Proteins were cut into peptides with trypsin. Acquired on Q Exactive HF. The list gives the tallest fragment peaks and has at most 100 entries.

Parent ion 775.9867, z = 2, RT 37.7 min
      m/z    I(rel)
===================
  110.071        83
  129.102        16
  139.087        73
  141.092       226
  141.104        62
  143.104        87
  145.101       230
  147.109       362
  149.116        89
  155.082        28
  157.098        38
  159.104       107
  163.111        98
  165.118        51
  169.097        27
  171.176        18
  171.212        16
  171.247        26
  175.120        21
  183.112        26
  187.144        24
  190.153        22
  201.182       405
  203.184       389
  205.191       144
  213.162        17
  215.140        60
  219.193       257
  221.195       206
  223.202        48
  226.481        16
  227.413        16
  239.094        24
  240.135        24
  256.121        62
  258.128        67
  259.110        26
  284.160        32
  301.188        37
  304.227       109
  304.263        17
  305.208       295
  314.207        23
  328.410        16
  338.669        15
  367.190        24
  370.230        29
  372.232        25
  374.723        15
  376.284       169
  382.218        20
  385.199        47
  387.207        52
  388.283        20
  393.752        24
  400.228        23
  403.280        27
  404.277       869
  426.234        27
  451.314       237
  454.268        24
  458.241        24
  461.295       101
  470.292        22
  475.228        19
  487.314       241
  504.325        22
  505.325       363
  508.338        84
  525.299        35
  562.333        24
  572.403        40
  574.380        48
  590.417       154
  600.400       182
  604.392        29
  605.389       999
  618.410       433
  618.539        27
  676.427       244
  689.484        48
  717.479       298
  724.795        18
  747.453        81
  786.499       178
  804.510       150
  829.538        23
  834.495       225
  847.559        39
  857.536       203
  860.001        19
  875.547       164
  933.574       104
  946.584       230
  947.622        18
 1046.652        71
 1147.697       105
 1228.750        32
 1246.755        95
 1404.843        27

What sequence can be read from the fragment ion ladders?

Neutral precursor mass: 1549.959 Da, from m/z 775.9867 at charge 2+.

Beginning at water plus a proton (19.018), read the y ions from the C-terminus:
y1 451.314: +432.296 = K(+304.21)
y2 508.338: +57.024 = G
y3 605.389: +97.051 = P
y4 676.427: +71.038 = A
y6 834.495: +158.068 = a gap (could be A + S, or G + T, in either order)
y8 1046.652: +212.157 = a gap (could be L/I + V, in either order)
y9 1147.697: +101.045 = T
What is left from the last y ion to MH+: 403.27 = V with the terminal +304.21

b series, read from the N-terminus, starting from a proton (1.007):
b1 404.277: +403.270 = V with the terminal +304.21
b2 505.325: +101.048 = T
b3 618.410: +113.085 = L/I
b4 717.479: +99.069 = V
b5 804.510: +87.031 = S
b6 875.547: +71.037 = A
b7 946.584: +71.037 = A
End of the b ladder to MH+ - H2O: 586.37 = a stretch of undetermined residues

The spectrum is assigned to (+304.21)-VTLVSAAPGK(+304.21), calculated mass 1549.965 Da. Telling L from I takes more than these masses.

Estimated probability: 99%
Peak identities: 155.08 int PG, 169.10 int AP, 187.14 int TL-CO, 215.14 int TL, 240.14 int AAP, 314.21 int TLV, 376.28 a1, 404.28 b1, 451.31 y1, 487.31 b2-H2O, 505.33 b2, 508.34 y2, 590.42 a3, 600.40 b3-H2O, 605.39 y3, 618.41 b3, 676.43 y4, 689.48 a4, 717.48 b4, 786.50 b5-H2O, 804.51 b5, 834.50 y6, 857.54 b6-H2O, 875.55 b6, 946.58 b7, 1046.65 y8, 1147.70 y9